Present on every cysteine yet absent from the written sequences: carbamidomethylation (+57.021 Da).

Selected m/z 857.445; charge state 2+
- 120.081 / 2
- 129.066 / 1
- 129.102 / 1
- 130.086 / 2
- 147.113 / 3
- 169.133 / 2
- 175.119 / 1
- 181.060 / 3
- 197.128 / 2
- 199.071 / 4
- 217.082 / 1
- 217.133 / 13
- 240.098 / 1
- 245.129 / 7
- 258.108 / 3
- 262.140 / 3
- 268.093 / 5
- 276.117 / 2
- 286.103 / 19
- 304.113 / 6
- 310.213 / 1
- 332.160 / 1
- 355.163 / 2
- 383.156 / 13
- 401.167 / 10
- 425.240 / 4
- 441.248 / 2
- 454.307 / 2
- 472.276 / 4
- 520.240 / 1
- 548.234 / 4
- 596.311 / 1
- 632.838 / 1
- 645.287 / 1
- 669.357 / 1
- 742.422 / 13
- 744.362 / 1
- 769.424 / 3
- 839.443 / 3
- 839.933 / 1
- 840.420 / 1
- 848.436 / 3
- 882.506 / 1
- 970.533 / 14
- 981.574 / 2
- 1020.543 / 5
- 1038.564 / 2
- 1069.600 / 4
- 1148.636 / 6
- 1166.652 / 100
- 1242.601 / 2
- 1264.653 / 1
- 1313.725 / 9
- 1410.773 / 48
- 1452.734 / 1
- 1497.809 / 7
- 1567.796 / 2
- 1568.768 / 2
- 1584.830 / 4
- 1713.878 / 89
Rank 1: [Acetyl]-SSSPFPVLDNRPIDK, 99%
Modifications: acetylation on the N-terminus
Theoretical neutral mass: 1712.8733 Da
Neutral mass: 1712.875 Da
Peak annotations:
- 120.081 / 2 = imm. F
- 129.066 / 1 = n/a
- 129.102 / 1 = y1-H2O
- 130.086 / 2 = y1-NH3
- 147.113 / 3 = y1
- 169.133 / 2 = PV-CO internal
- 175.119 / 1 = n/a
- 181.060 / 3 = n/a
- 197.128 / 2 = PV internal
- 199.071 / 4 = b2-H2O
- 217.082 / 1 = b2
- 217.133 / 13 = PF-CO internal
- 240.098 / 1 = n/a
- 245.129 / 7 = PF internal
- 258.108 / 3 = n/a
- 262.140 / 3 = y2
- 268.093 / 5 = n/a
- 276.117 / 2 = a3
- 286.103 / 19 = b3-H2O
- 304.113 / 6 = b3
- 310.213 / 1 = PVL internal
- 332.160 / 1 = SPF internal
- 355.163 / 2 = n/a
- 383.156 / 13 = b4-H2O
- 401.167 / 10 = b4
- 425.240 / 4 = PVLD internal
- 441.248 / 2 = PFPV internal
- 454.307 / 2 = n/a
- 472.276 / 4 = y4
- 520.240 / 1 = a5
- 548.234 / 4 = b5
- 596.311 / 1 = n/a
- 632.838 / 1 = n/a
- 645.287 / 1 = b6
- 669.357 / 1 = PFPVLD internal
- 742.422 / 13 = y6
- 744.362 / 1 = b7
- 769.424 / 3 = n/a
- 839.443 / 3 = n/a
- 839.933 / 1 = n/a
- 840.420 / 1 = y7-NH3
- 848.436 / 3 = precursor-H2O++
- 882.506 / 1 = n/a
- 970.533 / 14 = y8
- 981.574 / 2 = n/a
- 1020.543 / 5 = n/a
- 1038.564 / 2 = n/a
- 1069.600 / 4 = y9
- 1148.636 / 6 = y10-H2O
- 1166.652 / 100 = y10
- 1242.601 / 2 = b11
- 1264.653 / 1 = n/a
- 1313.725 / 9 = y11
- 1410.773 / 48 = y12
- 1452.734 / 1 = n/a
- 1497.809 / 7 = y13
- 1567.796 / 2 = n/a
- 1568.768 / 2 = n/a
- 1584.830 / 4 = y14
- 1713.878 / 89 = precursor

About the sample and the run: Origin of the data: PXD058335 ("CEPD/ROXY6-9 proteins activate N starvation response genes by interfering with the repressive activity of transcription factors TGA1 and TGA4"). The sample was obtained from Arabidopsis thaliana. Peptides were produced with trypsin as the protease. Data acquired on Q Exactive HF. Fragment m/z values are singly charged equivalents where a charge could be assigned, and as recorded otherwise.